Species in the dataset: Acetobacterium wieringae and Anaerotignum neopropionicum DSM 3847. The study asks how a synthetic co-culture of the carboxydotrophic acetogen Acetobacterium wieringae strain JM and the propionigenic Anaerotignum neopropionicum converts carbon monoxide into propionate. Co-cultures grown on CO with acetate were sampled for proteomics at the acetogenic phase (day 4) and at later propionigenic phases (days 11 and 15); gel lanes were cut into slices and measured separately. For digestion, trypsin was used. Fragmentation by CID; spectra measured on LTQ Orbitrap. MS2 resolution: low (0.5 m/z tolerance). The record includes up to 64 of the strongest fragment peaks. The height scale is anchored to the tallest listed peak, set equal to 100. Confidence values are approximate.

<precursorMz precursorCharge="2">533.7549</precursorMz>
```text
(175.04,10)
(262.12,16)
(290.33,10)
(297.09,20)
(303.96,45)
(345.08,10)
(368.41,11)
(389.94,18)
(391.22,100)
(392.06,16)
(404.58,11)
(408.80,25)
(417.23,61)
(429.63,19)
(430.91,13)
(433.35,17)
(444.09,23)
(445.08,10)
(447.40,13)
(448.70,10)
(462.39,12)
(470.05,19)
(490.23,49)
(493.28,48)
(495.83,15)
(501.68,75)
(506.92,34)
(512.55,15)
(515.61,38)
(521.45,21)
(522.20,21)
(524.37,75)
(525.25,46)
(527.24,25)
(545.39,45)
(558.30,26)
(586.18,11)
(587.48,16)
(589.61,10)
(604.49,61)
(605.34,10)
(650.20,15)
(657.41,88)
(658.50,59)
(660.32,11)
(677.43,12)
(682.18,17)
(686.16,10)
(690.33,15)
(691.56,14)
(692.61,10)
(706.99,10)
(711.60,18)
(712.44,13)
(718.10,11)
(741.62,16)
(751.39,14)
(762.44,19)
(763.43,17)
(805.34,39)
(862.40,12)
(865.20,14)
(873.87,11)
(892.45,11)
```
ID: M[Oxidation]NM[Oxidation]LQLER (very high, 99%)
Modifications: oxidation on M1 and oxidation on M3
Calculated mass: 1065.4947 Da
Precursor error: +0.5 ppm
Share of listed intensity explained: 26%
Bonds covered: 5 of 7
Measured neutral mass: 1065.495 Da
Order not fixed by the main ion series: M1-N2, M3-L4
Fragment ions: 175.04 [y1] | 303.96 [y2] | 417.23 [y3] | 545.39 [y4] | 805.34 [y6] | 262.12 [b2] | 650.20 [b5] | 892.45 [b7] | 391.22 [b3-H2O] | 524.37 [prec-H2O++]